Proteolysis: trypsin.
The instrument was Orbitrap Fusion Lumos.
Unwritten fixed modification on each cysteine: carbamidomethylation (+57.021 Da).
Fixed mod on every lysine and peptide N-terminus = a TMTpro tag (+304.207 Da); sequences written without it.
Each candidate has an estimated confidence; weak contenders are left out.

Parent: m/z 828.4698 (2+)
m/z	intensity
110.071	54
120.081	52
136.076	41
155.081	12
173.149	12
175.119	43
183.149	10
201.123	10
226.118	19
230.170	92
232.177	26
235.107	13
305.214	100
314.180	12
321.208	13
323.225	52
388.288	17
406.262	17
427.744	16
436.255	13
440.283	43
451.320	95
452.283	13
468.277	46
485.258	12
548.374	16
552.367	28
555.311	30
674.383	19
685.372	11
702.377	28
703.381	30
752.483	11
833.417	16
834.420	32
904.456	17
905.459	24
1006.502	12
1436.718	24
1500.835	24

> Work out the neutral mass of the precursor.
Take the m/z, subtract 1.00728, multiply what remains by 2, and you get 1654.925 Da.

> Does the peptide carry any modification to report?
No, none to report.

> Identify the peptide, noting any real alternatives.
YSFMATVTK
Probability correct: 99%

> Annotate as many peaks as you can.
{"451.320": "y1", "552.367": "y2", "752.483": "y4", "468.277": "b1", "555.311": "b2", "702.377": "b3", "833.417": "b4", "904.456": "b5", "440.283": "a1", "674.383": "a3", "120.081": "imm. F", "136.076": "imm. Y", "305.214": "cleaved tag"}

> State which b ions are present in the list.
b1, b2, b3, b4 and b5.